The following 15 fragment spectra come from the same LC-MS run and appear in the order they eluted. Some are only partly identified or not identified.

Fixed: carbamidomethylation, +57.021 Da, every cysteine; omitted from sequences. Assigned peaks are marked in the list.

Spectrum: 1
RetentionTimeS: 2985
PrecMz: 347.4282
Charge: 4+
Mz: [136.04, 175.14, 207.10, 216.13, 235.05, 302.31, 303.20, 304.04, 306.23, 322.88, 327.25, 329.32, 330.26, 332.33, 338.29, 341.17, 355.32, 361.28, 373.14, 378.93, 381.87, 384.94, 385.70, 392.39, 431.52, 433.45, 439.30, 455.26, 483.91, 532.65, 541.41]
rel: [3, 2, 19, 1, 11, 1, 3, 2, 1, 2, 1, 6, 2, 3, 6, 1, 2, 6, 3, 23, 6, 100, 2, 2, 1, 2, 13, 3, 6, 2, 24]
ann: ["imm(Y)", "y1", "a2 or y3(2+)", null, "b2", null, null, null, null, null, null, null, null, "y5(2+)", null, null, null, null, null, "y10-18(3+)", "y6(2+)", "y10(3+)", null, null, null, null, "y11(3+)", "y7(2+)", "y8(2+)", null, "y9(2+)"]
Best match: AYAN[Deamidated]GFVHLHTR
Match probability: 0.98
Other contenders: n/a
Chemical formula: C63H91N19O17
Mass error: -0.2 ppm
Neutral mass: 1385.684 Da

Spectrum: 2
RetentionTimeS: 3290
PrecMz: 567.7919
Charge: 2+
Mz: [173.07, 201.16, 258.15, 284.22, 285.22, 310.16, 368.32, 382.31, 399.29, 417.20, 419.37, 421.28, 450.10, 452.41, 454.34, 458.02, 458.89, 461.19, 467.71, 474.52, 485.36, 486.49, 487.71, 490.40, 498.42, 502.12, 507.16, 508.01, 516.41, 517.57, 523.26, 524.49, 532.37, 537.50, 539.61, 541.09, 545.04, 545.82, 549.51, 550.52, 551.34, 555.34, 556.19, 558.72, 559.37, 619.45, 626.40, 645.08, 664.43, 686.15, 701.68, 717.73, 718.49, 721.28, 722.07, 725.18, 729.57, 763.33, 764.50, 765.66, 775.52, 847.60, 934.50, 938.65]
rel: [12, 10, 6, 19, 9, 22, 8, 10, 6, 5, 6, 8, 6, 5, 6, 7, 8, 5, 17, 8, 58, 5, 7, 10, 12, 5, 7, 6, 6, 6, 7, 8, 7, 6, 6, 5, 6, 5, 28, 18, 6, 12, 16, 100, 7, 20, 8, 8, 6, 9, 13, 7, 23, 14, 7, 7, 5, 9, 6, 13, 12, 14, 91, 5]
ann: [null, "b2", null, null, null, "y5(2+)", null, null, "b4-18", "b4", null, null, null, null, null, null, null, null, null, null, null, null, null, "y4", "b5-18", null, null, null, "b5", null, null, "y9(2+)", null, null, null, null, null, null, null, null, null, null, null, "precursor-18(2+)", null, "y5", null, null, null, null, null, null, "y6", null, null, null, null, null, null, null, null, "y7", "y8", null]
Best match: SLSEVETYAK[Label:13C(6)15N(2)]
Match probability: 0.99
Other contenders: n/a
Chemical formula: C43[13C]6H79N9[15N]2O19
Mass error: -0.3 ppm
Neutral mass: 1133.569 Da

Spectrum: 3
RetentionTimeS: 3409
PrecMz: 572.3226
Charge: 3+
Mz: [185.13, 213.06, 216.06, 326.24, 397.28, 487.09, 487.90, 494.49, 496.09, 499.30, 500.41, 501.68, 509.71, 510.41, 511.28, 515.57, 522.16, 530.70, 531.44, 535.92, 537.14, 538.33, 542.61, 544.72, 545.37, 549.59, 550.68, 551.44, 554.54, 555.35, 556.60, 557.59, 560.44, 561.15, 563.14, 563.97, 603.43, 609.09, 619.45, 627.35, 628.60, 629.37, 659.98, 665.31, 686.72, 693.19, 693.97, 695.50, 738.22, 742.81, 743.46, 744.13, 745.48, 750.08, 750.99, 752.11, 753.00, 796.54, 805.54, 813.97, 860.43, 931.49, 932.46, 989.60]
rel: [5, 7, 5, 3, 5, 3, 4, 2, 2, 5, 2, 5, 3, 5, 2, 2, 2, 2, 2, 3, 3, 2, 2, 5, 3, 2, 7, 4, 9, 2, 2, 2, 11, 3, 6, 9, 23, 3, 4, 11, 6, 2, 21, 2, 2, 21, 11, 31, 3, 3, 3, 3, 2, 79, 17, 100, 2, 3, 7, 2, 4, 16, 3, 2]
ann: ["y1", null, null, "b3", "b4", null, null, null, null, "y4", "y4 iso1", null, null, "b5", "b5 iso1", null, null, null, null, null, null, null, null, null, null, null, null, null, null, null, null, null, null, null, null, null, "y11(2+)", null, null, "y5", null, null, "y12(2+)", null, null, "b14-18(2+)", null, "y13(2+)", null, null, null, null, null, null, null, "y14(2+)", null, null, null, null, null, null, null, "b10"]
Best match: VILAIGK[Label:13C(6)15N(2)]GDNVQDAQR[Label:13C(6)15N(4)]
Match probability: 0.99
Other contenders: n/a
Chemical formula: C60[13C]12H125N17[15N]6O24
Mass error: -1.9 ppm
Neutral mass: 1713.946 Da

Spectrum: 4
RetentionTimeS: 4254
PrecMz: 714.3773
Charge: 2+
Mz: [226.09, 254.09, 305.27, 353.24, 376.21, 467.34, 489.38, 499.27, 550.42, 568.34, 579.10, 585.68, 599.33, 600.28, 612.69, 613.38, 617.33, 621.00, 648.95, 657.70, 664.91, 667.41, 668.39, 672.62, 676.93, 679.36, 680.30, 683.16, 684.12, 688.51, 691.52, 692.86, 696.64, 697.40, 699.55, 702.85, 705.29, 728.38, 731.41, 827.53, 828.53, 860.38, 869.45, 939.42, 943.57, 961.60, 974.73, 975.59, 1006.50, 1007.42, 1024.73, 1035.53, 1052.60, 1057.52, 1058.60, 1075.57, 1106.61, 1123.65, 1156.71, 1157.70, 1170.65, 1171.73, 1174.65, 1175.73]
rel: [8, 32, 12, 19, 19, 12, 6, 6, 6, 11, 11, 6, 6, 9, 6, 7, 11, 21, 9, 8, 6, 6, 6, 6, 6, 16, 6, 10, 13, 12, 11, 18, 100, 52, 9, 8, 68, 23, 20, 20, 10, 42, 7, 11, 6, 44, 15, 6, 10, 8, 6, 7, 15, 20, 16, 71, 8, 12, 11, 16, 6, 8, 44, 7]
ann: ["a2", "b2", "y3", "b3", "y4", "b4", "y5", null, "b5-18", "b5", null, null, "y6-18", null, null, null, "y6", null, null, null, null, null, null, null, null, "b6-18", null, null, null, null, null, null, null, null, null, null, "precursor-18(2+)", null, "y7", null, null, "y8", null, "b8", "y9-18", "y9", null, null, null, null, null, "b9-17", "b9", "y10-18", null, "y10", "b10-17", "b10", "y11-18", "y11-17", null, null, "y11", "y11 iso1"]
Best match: [Delta:H(2)C(2)]-INVNTENQIASAK
Match probability: 0.80
Other contenders: n/a
Neutral mass: 1426.740 Da

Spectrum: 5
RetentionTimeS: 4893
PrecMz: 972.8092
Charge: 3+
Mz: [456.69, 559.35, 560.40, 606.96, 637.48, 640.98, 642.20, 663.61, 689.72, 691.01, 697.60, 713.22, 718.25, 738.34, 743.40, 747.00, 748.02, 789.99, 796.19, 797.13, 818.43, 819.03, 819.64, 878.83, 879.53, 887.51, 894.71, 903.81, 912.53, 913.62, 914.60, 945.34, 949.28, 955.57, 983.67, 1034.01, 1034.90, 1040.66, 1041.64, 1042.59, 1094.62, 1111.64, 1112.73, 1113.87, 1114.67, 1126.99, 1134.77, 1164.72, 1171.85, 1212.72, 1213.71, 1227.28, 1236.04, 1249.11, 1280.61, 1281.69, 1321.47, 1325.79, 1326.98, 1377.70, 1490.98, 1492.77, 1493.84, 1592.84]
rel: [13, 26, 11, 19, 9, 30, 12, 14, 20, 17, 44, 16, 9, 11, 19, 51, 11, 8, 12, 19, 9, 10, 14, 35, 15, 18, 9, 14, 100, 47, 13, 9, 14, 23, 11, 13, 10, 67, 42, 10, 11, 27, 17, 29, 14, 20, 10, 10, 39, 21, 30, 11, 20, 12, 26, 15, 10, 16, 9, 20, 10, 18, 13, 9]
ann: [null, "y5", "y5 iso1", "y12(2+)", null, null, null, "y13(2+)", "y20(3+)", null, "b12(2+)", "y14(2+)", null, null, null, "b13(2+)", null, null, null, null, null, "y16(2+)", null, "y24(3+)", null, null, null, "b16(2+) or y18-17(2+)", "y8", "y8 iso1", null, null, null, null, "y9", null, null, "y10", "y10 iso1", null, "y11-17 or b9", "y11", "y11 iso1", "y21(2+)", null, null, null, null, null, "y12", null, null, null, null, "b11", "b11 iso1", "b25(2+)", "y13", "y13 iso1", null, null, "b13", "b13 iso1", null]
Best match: [Delta:H(2)C(2)]-AGEYEDCKDADLVVITAGAPQKPGETR
Match probability: 0.65
Other contenders: n/a
Neutral mass: 2915.406 Da

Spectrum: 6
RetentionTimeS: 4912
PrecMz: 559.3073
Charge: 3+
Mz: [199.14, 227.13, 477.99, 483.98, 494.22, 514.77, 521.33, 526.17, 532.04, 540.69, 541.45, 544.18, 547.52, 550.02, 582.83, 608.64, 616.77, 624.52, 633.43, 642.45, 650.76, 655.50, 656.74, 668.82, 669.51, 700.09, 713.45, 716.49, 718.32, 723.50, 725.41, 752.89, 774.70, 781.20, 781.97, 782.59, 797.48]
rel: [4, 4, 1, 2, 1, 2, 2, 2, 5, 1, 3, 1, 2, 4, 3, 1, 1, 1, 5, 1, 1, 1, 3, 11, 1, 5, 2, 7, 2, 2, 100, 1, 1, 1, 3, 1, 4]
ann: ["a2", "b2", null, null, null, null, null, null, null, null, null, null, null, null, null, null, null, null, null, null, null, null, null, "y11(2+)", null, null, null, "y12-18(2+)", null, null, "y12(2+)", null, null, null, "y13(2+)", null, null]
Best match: IIIATPQQWMTHTK[Label:13C(6)15N(2)]
Match probability: 0.90
Other contenders: n/a
Chemical formula: C70[13C]6H122N18[15N]2O20S
Mass error: -0.4 ppm
Neutral mass: 1674.900 Da

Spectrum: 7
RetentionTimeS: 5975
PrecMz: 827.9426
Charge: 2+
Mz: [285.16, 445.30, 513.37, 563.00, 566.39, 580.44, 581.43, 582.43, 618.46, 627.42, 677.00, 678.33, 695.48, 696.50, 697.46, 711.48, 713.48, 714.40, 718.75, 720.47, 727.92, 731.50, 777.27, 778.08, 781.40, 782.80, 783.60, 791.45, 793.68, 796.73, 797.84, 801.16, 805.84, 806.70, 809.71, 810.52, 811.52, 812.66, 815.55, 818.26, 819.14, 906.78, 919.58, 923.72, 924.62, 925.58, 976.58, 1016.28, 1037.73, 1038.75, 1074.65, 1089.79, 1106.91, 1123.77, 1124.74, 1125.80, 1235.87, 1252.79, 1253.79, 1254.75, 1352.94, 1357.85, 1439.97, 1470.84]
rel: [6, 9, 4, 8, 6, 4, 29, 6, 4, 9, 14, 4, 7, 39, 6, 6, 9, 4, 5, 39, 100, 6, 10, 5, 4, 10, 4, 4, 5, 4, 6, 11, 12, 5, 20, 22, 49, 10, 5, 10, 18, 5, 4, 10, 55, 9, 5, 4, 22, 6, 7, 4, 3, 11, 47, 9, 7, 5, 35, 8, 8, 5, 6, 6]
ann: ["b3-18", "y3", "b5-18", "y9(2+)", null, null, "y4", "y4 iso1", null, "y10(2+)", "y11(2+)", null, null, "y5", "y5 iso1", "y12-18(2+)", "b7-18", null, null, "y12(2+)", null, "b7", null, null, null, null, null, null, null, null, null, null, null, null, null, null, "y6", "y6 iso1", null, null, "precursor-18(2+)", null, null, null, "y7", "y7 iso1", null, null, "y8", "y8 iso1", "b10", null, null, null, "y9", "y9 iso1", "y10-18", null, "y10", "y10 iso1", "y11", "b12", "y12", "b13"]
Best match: TNSVESLLDDK[Label:13C(6)15N(2)]FIR[Label:13C(6)15N(4)]
Match probability: 0.99
Other contenders: n/a
Chemical formula: C59[13C]12H117N13[15N]6O25
Mass error: +0.8 ppm
Neutral mass: 1653.871 Da

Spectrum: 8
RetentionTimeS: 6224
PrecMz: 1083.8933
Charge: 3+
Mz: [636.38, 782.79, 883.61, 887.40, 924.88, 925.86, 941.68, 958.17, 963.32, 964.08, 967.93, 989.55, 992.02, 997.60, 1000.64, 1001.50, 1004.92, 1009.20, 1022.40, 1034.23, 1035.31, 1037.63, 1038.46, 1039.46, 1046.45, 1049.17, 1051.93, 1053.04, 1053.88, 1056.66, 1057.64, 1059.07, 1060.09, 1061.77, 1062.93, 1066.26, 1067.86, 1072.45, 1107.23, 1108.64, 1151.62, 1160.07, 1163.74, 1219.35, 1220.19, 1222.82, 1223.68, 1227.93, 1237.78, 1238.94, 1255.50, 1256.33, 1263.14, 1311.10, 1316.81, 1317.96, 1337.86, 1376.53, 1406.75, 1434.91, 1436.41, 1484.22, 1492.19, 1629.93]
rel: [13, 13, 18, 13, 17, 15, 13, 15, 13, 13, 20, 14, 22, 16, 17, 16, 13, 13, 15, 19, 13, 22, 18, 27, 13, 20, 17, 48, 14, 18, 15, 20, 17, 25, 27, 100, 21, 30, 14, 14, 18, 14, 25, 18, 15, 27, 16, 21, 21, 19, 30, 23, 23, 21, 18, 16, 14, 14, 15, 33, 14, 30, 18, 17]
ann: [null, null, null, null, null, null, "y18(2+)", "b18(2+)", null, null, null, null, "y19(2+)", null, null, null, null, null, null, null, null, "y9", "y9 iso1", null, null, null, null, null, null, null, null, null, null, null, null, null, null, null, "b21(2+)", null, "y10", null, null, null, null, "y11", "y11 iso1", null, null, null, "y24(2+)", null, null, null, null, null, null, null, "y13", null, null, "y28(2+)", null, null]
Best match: M[Oxidation]K[Label:13C(6)15N(2)]DTQLAQITLTDDSTGAIANPIHLSTAYK[Label:13C(6)15N(2)]
Match probability: 0.75
Other contenders: n/a
Neutral mass: 3248.658 Da

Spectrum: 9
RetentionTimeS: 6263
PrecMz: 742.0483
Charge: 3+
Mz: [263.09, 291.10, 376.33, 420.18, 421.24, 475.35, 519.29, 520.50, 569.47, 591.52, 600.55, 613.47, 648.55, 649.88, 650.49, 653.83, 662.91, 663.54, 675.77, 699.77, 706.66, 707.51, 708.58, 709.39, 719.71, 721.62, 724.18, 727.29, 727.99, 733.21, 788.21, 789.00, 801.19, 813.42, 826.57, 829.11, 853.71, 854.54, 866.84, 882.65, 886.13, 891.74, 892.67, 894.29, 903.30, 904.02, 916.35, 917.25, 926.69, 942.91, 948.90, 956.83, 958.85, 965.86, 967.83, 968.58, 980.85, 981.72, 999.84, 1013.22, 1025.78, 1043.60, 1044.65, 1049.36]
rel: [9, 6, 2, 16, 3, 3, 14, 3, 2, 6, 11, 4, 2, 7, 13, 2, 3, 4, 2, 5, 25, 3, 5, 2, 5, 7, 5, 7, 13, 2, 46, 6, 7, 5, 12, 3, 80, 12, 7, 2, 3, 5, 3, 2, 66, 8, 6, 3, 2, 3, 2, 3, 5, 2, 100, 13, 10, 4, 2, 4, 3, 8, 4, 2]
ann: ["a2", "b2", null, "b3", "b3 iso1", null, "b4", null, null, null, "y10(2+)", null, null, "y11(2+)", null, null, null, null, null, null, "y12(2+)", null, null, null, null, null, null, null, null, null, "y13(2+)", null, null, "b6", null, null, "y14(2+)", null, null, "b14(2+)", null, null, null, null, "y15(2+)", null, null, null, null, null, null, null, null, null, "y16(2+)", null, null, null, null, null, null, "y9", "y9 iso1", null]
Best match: [Delta:H(2)C(2)]-TYEVMYIVRPNIEEDAKK
Match probability: 0.90
Other contenders: n/a
Mass error: -0.7 ppm
Neutral mass: 2223.123 Da

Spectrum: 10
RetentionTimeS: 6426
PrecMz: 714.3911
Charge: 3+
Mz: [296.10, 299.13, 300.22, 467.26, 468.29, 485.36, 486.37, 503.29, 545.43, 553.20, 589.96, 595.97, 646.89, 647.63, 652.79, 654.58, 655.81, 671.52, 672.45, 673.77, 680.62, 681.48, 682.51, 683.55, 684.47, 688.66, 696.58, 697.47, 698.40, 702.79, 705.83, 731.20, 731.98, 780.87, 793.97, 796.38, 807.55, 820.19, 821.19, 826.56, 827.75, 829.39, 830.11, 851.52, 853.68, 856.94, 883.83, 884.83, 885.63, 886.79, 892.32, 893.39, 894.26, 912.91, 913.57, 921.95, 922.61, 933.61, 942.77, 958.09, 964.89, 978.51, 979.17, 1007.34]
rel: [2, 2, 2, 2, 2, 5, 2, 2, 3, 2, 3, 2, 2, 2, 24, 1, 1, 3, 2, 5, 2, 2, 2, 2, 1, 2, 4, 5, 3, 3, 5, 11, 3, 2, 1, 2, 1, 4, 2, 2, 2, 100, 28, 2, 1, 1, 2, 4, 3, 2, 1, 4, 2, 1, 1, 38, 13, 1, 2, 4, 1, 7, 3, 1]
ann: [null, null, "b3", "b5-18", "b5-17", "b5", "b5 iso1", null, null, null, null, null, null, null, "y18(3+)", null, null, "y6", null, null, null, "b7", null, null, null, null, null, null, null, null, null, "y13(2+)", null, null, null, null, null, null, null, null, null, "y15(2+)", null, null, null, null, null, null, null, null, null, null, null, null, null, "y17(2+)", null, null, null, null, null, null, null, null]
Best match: GEIGQPVN[Deamidated]GFNKDLQAVILK
Match probability: 0.85
Other contenders: n/a
Chemical formula: C96H157N25O30
Mass error: -0.6 ppm
Neutral mass: 2140.151 Da

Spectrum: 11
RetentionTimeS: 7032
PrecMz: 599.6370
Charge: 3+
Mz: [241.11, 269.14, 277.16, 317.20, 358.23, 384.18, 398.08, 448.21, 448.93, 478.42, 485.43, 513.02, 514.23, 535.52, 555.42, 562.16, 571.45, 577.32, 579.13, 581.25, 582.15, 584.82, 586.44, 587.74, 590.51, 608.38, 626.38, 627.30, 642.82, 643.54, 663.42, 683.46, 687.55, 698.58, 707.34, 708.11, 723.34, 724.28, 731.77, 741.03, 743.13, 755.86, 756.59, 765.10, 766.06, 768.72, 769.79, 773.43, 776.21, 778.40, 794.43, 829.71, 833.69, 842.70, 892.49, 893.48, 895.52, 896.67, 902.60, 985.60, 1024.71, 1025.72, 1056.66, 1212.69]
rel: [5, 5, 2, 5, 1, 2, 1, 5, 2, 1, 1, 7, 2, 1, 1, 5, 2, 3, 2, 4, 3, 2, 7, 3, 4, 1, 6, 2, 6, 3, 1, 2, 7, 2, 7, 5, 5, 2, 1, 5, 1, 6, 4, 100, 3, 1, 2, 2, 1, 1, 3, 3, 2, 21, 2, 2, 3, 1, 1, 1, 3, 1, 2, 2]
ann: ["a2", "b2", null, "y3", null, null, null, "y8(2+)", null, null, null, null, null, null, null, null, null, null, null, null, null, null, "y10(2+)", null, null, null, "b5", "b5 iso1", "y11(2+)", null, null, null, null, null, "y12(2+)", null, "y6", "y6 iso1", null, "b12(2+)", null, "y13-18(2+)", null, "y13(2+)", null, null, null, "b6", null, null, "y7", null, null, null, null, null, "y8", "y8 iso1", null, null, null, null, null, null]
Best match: [Delta:H(2)C(2)]-IEDELFETAKYDGIK
Match probability: 0.80
Other contenders: n/a
Neutral mass: 1795.889 Da

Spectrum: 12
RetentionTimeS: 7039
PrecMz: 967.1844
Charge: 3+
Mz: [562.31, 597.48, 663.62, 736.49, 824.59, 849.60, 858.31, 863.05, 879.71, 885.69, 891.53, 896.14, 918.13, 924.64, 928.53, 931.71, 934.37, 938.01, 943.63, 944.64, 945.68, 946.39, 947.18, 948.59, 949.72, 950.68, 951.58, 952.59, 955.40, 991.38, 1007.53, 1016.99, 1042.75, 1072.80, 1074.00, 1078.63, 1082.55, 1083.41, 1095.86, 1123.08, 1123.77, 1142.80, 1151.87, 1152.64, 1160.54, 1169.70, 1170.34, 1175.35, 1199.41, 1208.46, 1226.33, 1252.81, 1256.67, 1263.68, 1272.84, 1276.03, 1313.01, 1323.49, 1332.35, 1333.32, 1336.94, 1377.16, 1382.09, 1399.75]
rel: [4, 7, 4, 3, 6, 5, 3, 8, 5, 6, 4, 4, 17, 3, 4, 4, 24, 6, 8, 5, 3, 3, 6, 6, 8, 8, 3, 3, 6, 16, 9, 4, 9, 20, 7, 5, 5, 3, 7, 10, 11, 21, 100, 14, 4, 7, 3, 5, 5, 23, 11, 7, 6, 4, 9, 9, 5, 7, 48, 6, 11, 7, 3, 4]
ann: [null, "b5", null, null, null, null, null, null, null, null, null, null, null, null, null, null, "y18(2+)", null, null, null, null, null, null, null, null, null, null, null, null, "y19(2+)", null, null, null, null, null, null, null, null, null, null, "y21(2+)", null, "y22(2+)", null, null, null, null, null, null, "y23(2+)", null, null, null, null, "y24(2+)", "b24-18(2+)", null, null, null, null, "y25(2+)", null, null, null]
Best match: IIEQIGTYNPTSAN[Deamidated]APEIKVDEALALK
Match probability: 0.45
Other contenders: IIEQIGTYN[Deamidated]PTSANAPEIKVDEALALK - 0.25
The fragments leave the site open.
Neutral mass: 2898.531 Da

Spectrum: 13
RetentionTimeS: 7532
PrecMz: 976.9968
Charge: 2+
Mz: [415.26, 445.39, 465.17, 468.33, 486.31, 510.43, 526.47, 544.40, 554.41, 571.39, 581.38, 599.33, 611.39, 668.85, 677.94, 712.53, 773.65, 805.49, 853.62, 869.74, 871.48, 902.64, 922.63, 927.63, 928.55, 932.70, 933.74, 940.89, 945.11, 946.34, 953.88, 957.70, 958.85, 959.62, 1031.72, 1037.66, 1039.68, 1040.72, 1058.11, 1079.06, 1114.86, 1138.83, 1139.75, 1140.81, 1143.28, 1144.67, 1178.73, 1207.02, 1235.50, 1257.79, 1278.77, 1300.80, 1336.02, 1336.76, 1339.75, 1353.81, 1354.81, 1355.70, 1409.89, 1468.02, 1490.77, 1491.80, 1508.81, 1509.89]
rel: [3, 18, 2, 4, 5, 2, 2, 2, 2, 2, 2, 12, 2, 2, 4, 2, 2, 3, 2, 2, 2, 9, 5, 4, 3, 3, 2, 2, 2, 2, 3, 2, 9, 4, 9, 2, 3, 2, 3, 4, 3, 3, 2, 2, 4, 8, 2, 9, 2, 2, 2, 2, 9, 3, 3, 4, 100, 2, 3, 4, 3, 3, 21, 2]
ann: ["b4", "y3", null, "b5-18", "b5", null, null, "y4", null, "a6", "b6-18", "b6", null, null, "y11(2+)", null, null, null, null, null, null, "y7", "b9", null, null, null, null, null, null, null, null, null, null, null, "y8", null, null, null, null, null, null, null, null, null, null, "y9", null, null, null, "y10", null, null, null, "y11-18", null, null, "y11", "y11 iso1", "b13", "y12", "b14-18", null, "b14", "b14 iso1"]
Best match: ADIDALPILEENDVPYR[Label:13C(6)15N(4)]
Match probability: 0.99
Other contenders: n/a
Chemical formula: C80[13C]6H135N17[15N]4O30
Mass error: +1.2 ppm
Neutral mass: 1951.979 Da

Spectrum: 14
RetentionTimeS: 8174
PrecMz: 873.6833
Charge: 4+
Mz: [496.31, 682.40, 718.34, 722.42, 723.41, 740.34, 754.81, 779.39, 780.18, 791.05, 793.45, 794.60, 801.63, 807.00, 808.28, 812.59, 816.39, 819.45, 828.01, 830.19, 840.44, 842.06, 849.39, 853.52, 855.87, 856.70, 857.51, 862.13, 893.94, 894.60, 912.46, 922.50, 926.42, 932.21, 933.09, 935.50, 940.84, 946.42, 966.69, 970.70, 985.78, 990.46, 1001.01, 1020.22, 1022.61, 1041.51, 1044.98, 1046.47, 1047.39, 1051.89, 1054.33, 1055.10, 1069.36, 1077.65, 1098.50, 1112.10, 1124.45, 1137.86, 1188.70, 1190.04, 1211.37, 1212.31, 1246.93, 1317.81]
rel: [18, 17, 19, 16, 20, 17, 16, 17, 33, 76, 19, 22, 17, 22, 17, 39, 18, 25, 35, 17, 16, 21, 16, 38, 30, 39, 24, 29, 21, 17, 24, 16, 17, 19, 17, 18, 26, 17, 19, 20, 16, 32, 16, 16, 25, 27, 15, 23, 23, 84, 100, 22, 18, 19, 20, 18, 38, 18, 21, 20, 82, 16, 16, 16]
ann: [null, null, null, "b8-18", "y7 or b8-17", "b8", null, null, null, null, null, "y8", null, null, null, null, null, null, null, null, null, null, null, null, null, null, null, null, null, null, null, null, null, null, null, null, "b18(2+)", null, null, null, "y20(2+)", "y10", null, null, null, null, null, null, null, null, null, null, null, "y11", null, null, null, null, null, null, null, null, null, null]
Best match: AQGLEIGAQNTYFEDNGAFTGETSPVALADLGVK[Label:13C(6)15N(2)]
Match probability: 0.90
Other contenders: n/a
Chemical formula: C147[13C]6H235N37[15N]2O54
Mass error: +1.6 ppm
Neutral mass: 3490.704 Da

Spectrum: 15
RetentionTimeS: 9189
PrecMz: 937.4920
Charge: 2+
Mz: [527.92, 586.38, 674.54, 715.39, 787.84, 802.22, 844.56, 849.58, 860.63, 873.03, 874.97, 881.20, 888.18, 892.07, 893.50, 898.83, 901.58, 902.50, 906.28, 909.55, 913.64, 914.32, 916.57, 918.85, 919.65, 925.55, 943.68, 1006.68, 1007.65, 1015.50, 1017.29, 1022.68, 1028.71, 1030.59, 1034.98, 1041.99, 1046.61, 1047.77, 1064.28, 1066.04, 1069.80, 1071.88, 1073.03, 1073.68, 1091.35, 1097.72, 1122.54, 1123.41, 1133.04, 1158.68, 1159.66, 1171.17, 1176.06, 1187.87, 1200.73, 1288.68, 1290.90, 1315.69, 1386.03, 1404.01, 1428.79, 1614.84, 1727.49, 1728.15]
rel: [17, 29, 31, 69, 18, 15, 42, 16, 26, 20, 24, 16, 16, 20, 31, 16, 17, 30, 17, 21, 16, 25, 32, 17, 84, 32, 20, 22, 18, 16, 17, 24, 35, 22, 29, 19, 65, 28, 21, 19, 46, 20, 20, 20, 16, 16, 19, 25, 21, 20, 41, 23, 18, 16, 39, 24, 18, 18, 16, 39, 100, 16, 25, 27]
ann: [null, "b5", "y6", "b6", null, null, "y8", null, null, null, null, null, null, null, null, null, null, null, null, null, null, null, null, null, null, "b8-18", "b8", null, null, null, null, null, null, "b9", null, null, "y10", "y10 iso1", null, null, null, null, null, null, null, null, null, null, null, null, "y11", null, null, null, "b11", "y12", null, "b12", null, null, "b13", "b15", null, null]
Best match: [Delta:H(2)C(2)]-FAILDEIDSGLDIDALK
Match probability: 0.90
Other contenders: n/a
Mass error: -1.4 ppm
Neutral mass: 1872.969 Da

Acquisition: Source organism: Staphylococcus aureus subsp. aureus str. Newman. Enzyme used for proteolysis: trypsin. Fragmentation mode: CID. Fragment m/z values are accurate only to about 0.5.